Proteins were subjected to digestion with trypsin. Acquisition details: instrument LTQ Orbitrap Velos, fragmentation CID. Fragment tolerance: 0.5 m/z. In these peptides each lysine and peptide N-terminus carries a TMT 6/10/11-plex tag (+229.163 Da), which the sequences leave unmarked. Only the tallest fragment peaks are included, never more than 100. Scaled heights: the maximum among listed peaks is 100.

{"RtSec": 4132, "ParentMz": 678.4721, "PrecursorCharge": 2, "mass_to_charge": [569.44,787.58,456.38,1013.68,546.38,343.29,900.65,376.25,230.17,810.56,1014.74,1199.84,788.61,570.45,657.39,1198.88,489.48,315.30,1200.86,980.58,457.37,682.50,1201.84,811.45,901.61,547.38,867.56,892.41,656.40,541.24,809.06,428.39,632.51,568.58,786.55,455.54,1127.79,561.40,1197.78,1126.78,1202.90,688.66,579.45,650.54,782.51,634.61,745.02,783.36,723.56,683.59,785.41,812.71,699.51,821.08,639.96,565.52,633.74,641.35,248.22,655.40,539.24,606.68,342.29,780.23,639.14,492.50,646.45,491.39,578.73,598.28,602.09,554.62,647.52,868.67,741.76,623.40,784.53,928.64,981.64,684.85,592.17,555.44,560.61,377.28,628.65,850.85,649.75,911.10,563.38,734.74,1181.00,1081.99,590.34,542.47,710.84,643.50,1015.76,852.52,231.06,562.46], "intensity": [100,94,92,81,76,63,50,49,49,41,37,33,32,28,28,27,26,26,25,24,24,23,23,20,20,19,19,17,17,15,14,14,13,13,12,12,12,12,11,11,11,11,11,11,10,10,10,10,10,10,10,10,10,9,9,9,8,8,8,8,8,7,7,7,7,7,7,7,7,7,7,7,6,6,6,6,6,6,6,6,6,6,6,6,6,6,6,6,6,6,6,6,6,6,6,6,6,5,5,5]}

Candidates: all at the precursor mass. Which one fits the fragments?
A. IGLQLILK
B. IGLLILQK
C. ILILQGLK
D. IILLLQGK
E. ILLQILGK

C. The counts of b and y ions that match are 8 for A, 5 for B, 13 for C, 10 for D and 10 for E.

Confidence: near certain
Ions assigned: {"376.25": "y1", "489.48": "y2", "546.38": "y3", "787.58": "y5", "900.65": "y6", "1013.68": "y7", "343.29": "b1", "456.38": "b2", "569.44": "b3", "682.50": "b4", "810.56": "b5", "867.56": "b6", "980.58": "b7", "657.39": "y4-NH3", "315.30": "a1", "428.39": "a2", "377.28": "y1 isotope", "457.37": "b2 isotope", "547.38": "y3 isotope", "570.45": "b3 isotope", "683.59": "b4 isotope", "788.61": "y5 isotope", "811.45": "b5 isotope", "868.67": "b6 isotope", "901.61": "y6 isotope", "981.64": "b7 isotope", "1014.74": "y7 isotope"}